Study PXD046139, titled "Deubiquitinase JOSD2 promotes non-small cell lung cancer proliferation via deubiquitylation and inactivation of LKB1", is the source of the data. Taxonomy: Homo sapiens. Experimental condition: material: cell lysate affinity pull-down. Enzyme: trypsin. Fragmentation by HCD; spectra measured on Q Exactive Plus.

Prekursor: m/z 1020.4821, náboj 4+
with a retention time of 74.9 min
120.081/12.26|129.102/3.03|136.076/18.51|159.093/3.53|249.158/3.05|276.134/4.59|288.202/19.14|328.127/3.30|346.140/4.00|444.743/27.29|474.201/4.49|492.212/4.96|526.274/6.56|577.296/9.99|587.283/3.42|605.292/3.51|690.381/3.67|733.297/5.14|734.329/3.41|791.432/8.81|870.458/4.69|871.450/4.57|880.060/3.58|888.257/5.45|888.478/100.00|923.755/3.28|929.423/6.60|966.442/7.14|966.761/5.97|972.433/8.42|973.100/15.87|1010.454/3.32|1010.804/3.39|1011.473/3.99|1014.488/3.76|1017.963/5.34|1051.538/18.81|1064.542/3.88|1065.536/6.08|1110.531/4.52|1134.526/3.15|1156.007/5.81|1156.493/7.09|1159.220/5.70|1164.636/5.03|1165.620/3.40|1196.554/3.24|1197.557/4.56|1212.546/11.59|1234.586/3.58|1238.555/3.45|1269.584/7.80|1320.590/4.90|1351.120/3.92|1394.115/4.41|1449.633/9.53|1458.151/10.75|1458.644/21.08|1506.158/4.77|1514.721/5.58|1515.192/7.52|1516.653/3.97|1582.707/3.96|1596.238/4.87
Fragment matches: 288.202 is y2 | 577.296 is y5 | 690.381 is y6 | 791.432 is y7 | 888.478 is y8 | 444.743 is y8++ | 1051.538 is y9 | 526.274 is y9++ | 1164.636 is y10 | 966.442 is y16++ | 1196.554 is y30+++ | 492.212 is b4 | 605.292 is b5 | 929.423 is b23+++ | 1458.151 is b24++ | 972.433 is b24+++ | 1596.238 is b26++ | 870.458 is y8-H2O | 871.450 is y8-NH3 | 346.140 is b3-H2O | 474.201 is b4-H2O | 587.283 is b5-H2O | 1449.633 is b24-NH3++ | 1506.158 is b25-NH3++ | 276.134 is internal-FQ | 120.081 is imm F | 136.076 is imm Y | 159.093 is imm W | 1458.644 is b24++ M+1
Proposed peptide: ESFQIFLDELHEHGQLHSM[Oxidation]SSWMELYPTISSDIR
Conf.: 50%
Other possibilities: ESFQIFLDELHEHGQLHSMSSWM[Oxidation]ELYPTISSDIR 35%
Taxon: Homo sapiens; Precursor neutral mass: 4077.899 Da